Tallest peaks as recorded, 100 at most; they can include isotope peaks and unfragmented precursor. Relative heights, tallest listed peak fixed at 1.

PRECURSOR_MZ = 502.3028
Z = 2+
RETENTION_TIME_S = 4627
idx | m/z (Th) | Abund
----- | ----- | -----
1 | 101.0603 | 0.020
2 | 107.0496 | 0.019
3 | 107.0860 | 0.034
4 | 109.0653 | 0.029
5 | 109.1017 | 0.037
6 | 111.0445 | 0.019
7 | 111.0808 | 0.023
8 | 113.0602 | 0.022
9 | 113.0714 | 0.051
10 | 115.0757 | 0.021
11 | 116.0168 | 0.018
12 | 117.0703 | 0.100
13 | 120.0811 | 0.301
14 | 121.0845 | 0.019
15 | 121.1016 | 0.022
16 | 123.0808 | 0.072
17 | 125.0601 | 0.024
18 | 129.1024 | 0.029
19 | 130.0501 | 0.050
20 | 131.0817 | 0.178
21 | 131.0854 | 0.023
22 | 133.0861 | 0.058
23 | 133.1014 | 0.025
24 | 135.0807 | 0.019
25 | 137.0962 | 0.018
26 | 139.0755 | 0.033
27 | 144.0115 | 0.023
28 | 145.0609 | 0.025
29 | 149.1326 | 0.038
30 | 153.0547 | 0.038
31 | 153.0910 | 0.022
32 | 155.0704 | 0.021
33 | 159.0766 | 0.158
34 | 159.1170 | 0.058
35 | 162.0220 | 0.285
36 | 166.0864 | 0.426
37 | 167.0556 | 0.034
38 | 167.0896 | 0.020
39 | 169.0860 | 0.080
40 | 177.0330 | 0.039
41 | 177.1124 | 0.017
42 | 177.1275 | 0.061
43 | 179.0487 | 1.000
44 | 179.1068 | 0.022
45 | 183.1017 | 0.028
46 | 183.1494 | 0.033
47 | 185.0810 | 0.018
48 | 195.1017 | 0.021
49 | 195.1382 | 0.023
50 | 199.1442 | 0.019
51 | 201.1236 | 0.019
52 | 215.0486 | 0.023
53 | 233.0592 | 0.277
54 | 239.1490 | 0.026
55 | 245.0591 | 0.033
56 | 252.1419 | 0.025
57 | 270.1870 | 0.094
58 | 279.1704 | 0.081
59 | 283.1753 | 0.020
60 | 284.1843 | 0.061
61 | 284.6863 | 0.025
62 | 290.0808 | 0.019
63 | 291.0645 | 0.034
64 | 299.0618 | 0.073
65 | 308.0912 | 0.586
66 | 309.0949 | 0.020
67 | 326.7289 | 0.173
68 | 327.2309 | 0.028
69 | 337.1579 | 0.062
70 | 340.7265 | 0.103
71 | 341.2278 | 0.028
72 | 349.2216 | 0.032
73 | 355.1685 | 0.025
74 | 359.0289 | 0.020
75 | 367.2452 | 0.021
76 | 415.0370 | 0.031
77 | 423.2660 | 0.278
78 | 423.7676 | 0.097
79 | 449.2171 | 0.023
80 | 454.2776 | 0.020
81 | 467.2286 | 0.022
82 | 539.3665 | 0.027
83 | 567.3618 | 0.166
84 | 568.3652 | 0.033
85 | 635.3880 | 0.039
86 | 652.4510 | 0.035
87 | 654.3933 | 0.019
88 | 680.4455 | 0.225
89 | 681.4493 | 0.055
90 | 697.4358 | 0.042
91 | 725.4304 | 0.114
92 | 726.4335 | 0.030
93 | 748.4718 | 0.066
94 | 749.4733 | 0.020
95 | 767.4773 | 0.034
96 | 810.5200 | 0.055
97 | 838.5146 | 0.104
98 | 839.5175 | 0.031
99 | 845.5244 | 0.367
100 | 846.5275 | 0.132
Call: ASPLRSLLF (0.99)
Modifications: none | Precursor mass error: +4.8 ppm | Intensity explained: 40% | Cleavages seen: 5 of 8 | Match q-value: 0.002 | Protein match: Cystatin-C (Cst3, P21460) | Protein positions: 2-10 | Protein's organism: Mus musculus | Neutral mass: 1002.591 Da | Order not shown by the fragments: A1-S2, R5-L7
Identified fragments: 120.0811 [immonium F]; 121.0845 [immonium F 13C]; 131.0817 [a2]; 159.0766 [b2]; 166.0864 [y1]; 167.0896 [y1 13C]; 279.1704 [y2]; 367.2452 [int. PLR]; 423.2660 [y7(2+)]; 423.7676 [y7(2+) 13C]; 454.2776 [int. SPLR]; 567.3618 [int. PLRSL]; 568.3652 [int. PLRSL 13C]; 635.3880 [y5]; 680.4455 [int. PLRSLL]; 681.4493 [int. PLRSLL 13C]; 697.4358 [a7]; 725.4304 [b7]; 726.4335 [b7 13C]; 748.4718 [y6]; 749.4733 [y6 13C]; 810.5200 [a8]; 838.5146 [b8]; 839.5175 [b8 13C]; 845.5244 [y7]; 846.5275 [y7 13C]

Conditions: The material is from Mus musculus. The sample: material: brain; strain: C57BL/KS; genotype: Lepr db/+; health: lean control; time: age 15 weeks. Digestion enzyme: none used. Peptides were fragmented with HCD.